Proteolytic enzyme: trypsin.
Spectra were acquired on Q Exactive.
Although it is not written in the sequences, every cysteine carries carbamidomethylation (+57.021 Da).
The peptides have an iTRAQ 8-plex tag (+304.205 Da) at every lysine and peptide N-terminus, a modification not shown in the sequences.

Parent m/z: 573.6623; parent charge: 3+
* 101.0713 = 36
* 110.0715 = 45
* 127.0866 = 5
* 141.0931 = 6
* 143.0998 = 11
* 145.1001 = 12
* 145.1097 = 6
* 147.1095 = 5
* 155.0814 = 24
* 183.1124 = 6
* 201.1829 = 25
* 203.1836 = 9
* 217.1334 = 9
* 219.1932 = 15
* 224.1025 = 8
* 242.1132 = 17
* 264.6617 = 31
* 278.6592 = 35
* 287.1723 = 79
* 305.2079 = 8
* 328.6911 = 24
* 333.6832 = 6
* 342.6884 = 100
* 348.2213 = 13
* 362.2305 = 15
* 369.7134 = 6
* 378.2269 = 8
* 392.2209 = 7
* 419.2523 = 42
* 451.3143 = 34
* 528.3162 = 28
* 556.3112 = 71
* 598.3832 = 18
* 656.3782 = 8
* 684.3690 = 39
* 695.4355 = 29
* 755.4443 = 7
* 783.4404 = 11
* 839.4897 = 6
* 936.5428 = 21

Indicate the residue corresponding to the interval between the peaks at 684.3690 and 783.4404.
Subtraction gives 99.0714, which matches the residue mass of valine (V) (99.0684).

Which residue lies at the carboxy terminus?
K (lysine).

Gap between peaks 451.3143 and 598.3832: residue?
The gap amounts to 147.0689; the matching residue is phenylalanine (F) at residue mass 147.0684.

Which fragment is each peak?
y1 = 451.3143; y2 = 598.3832; y3 = 695.4355; y3 2+ = 348.2213; y5 = 839.4897; y6 = 936.5428; b1 = 362.2305; b2 = 419.2523; b3 = 556.3112; b3 2+ = 278.6592; b4 = 684.3690; b4 2+ = 342.6884; b5 = 783.4404; b5 2+ = 392.2209; b4-H2O 2+ = 333.6832; a3 = 528.3162; a4 = 656.3782; a5 = 755.4443; internal PG-CO = 127.0866; internal PG = 155.0814; internal PGS-H2O = 224.1025; internal PGS = 242.1132; immonium Q = 101.0713; immonium H = 110.0715

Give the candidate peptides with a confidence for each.
GGHQVPGSPFK
Posterior probability: 0.99

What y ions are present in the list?
y1, y2, y3, y5 and y6.

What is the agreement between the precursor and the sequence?
Against the calculated m/z of 573.6648, the error is -4.3 ppm.